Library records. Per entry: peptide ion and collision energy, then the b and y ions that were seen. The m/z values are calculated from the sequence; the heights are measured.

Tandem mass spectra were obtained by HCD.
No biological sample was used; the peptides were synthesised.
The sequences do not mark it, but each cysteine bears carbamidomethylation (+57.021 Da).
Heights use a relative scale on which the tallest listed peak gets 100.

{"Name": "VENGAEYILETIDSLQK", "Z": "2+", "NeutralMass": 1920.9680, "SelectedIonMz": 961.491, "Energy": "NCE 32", "mz_array": [147.113, 229.118, 275.171, 343.161, 388.255, 400.183, 471.220, 475.287, 590.314, 600.262, 703.398, 804.446, 933.489, 1046.573, 1159.657, 1322.720, 1451.763, 1522.800, 1579.821], "intensity_array": [9, 40, 25, 7, 13, 3, 2, 59, 46, 1, 22, 51, 54, 100, 43, 36, 11, 5, 1], "label": ["y1", "b2", "y2", "b3", "y3", "b4", "b5", "y4", "y5", "b6", "y6", "y7", "y8", "y9", "y10", "y11", "y12", "y13", "y14"]}

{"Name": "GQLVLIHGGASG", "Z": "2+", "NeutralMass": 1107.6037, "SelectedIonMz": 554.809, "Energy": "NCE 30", "mz_array": [163.071, 186.087, 299.171, 348.151, 398.240, 485.210, 511.324, 517.293, 598.294, 624.408, 711.378, 761.467, 810.447, 923.531, 946.547], "intensity_array": [14, 100, 46, 2, 7, 40, 3, 3, 22, 1, 47, 7, 48, 40, 6], "label": ["y2", "b2", "b3", "y5", "b4", "y6", "b5", "b11++", "y7", "b6", "y8", "b7", "y9", "y10", "b10"]}

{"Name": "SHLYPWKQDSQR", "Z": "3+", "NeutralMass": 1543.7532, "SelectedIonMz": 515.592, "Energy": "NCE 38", "mz_array": [175.119, 225.098, 303.178, 338.182, 381.199, 390.210, 474.238, 501.246, 505.237, 522.765, 604.296, 633.295, 761.390, 947.469, 1044.522], "intensity_array": [19, 100, 4, 67, 5, 54, 8, 21, 37, 20, 5, 78, 48, 19, 17], "label": ["y1", "b2", "y2", "b3", "y6++", "y3", "y7++", "b4", "y4", "y8++", "y9++", "y5", "y6", "y7", "y8"]}